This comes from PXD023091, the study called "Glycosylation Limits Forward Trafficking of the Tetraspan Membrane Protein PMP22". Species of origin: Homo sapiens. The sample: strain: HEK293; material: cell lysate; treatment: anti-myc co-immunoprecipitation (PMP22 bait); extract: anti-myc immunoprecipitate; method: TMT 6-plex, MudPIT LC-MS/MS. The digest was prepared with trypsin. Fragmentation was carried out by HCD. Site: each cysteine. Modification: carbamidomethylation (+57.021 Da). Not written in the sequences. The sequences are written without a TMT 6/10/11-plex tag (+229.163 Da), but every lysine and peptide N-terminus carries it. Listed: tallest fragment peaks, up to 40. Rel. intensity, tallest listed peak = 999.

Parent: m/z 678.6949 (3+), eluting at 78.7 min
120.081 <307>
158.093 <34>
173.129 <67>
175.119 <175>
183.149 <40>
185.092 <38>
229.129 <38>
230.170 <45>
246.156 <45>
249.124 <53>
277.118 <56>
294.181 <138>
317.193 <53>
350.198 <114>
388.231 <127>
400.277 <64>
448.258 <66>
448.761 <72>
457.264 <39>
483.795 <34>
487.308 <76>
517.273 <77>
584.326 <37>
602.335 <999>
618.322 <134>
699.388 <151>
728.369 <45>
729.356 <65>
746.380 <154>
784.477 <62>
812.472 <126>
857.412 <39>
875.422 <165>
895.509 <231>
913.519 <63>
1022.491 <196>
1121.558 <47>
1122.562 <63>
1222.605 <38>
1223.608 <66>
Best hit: GISDPLTVFEQTEAAAR
Confidence in the match: confident, 99%
Runners-up: none close
PTMs: only the fixed ones | Chemical formula: C86[13C]4H145N22[15N]O30 | Theoretical neutral mass: 2033.0632 Da | Error: -0.2 ppm | Matched intensity: 85% | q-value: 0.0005 | Protein match: Alkyldihydroxyacetonephosphate synthase, peroxisomal (AGPS, O00116) | Protein positions: 587-603 | Precursor neutral mass: 2033.063 Da
Annotated peaks:
120.081 <307> (Imm-F)
158.093 <34> (y1-NH3)
173.129 <67> (?)
175.119 <175> (y1)
183.149 <40> (?)
185.092 <38> (?)
229.129 <38> (y2-NH3)
230.170 <45> (tag ion)
246.156 <45> (y2)
249.124 <53> (int FE-CO)
277.118 <56> (int FE)
294.181 <138> (?)
317.193 <53> (y3)
350.198 <114> (?)
388.231 <127> (y4)
400.277 <64> (b2)
448.258 <66> (?)
448.761 <72> (?)
457.264 <39> (?)
483.795 <34> (?)
487.308 <76> (b3)
517.273 <77> (y5)
584.326 <37> (b4-H2O)
602.335 <999> (b4)
618.322 <134> (y6)
699.388 <151> (b5)
728.369 <45> (y7-H2O)
729.356 <65> (y7-NH3)
746.380 <154> (y7)
784.477 <62> (a6)
812.472 <126> (b6)
857.412 <39> (y8-H2O)
875.422 <165> (y8)
895.509 <231> (b7-H2O)
913.519 <63> (b7)
1022.491 <196> (y9)
1121.558 <47> (y10)
1122.562 <63> (y10 isotope)
1222.605 <38> (y11)
1223.608 <66> (?)